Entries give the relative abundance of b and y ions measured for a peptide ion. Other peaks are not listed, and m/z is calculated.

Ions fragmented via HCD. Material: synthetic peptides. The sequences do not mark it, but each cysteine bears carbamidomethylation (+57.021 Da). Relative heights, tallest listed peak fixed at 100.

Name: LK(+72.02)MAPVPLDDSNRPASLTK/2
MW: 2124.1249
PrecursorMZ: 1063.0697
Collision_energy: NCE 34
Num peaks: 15
147.113 9 y1
248.160 6 y2
314.207 100 b2
445.248 51 b3
516.285 16 b4
616.366 7 y6
707.370 38 y13^2
973.543 27 y9
1088.569 26 y10
1203.596 17 y11
1316.680 9 y12
1413.733 86 y13
1609.854 69 y15
1680.891 16 y16
1811.932 13 y17

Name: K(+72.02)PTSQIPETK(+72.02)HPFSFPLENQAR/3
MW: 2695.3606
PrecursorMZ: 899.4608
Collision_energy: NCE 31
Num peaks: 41
175.119 19 y1
246.156 8 y2
298.176 40 b2
364.203 2 b6^2
399.224 31 b3
486.256 9 b4
487.756 1 y8^2
488.258 8 y4
527.774 2 b9^2
604.807 2 y10^2
614.314 13 b5
653.333 13 y11^2
696.362 12 b11^2
721.862 17 y12^2
727.398 31 b6
730.384 1 y6
744.888 2 b12^2
818.422 3 b13^2
821.920 4 y13^2
824.451 2 b7
827.437 41 y7
861.938 1 b14^2
935.473 3 b15^2
953.494 9 b8
974.505 15 y8
985.492 100 y16^2
1042.034 13 y17^2
1061.537 12 y9
1106.063 3 y18^2
1149.579 12 y19^2
1162.084 3 b19^2
1200.103 9 y20^2
1208.606 12 y10
1226.113 1 b20^2
1248.630 11 y21^2
1254.658 4 b10
1305.659 67 y11
1391.717 3 b11
1442.718 12 y12
1642.834 1 y13
1969.977 7 y16

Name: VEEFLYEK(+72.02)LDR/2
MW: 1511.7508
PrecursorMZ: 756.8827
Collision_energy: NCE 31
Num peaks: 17
175.119 74 y1
229.118 100 b2
290.146 13 y2
358.161 45 b3
366.698 1 y5^2
403.230 13 y3
448.230 1 y6^2
505.229 9 b4
603.346 18 y4
618.313 3 b5
732.389 24 y5
895.452 92 y6
1008.536 54 y7
1155.604 33 y8
1223.619 1 b9
1284.647 29 y9
1413.690 5 y10

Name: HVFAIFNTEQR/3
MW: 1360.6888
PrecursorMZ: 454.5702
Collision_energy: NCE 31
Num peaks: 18
119.071 1 b2^2
175.119 34 y1
237.135 54 b2
267.138 5 y4^2
284.666 1 b5^2
303.178 36 y2
384.203 19 b3
397.693 1 y6^2
432.220 23 y3
454.235 20 y7^2
455.240 100 b4
533.268 38 y4
568.324 53 b5
647.311 43 y5
715.393 11 b6
794.379 16 y6
829.436 3 b7
930.483 1 b8

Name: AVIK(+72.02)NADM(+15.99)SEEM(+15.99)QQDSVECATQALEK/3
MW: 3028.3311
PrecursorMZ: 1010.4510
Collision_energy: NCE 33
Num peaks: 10
147.113 63 y1
171.113 87 b2
276.155 79 y2
389.239 100 y3
460.277 98 y4
484.313 40 b4
588.335 56 y5
669.393 36 b6
689.383 69 y6
1006.433 32 y17^2

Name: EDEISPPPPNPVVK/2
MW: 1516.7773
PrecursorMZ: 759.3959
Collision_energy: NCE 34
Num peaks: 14
147.113 42 y1
245.077 35 b2
374.119 38 b3
375.729 4 y7^2
424.255 23 y8^2
442.302 9 y4
472.782 12 y9^2
637.361 8 y12^2
653.398 12 y6
750.451 53 y7
847.504 65 y8
865.394 8 b8
944.556 100 y9
1031.588 27 y10

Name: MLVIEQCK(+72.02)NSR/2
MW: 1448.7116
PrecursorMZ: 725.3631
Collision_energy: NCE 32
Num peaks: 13
175.119 48 y1
245.132 100 b2
262.151 5 y2
344.200 42 b3
376.194 13 y3
457.284 6 b4
553.767 1 y8^2
576.310 6 y4
586.327 3 b5
659.843 4 y10^2
864.399 1 y6
1106.526 1 y8
1205.594 1 y9

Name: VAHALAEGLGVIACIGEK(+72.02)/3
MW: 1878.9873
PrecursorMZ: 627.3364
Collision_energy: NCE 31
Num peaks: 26
110.071 33 y1^2
171.113 100 b2
308.172 23 b3
339.660 5 y5^2
348.177 14 y2
375.201 17 b8^2
379.209 13 b4
405.198 32 y3
460.253 7 b10^2
492.293 15 b5
509.788 6 b11^2
518.282 22 y4
563.330 24 b6
594.818 10 y11^2
678.313 5 y5
681.864 1 b14^2
692.373 36 b7
694.858 1 y13^2
751.400 3 y14^2
766.916 1 b16^2
786.919 4 y15^2
919.500 62 b10
1018.524 15 y9
1018.568 21 b11
1202.689 2 b13
1532.825 3 b16

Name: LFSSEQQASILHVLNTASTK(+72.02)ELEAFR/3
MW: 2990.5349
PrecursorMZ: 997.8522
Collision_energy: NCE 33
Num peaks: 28
175.119 66 y1
261.160 100 b2
322.187 9 y2
348.192 23 b3
393.224 40 y3
522.267 27 y4
635.351 36 y5
764.394 40 y6
894.468 19 y15^2
964.510 33 y7
1051.068 16 y18^2
1065.557 36 y8
1086.587 17 y19^2
1152.589 78 y9
1223.627 51 y10
1279.167 9 y22^2
1322.682 11 y23^2
1324.674 43 y11
1335.685 71 b24^2
1366.198 25 y24^2
1438.717 75 y12
1439.733 77 y25^2
1440.748 45 b13
1551.801 97 y13
1553.832 39 b14
1650.870 49 y14
1787.929 44 y15
1901.013 19 y16

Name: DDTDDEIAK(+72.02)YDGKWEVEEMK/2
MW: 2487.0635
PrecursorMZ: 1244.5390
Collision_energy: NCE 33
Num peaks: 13
147.113 32 y1
231.061 56 b2
278.153 69 y2
332.109 100 b3
447.136 44 b4
536.238 30 y4
562.163 46 b5
635.307 37 y5
691.205 79 b6
950.429 40 y7
1078.524 25 y8
1413.635 38 y11
1684.789 30 y13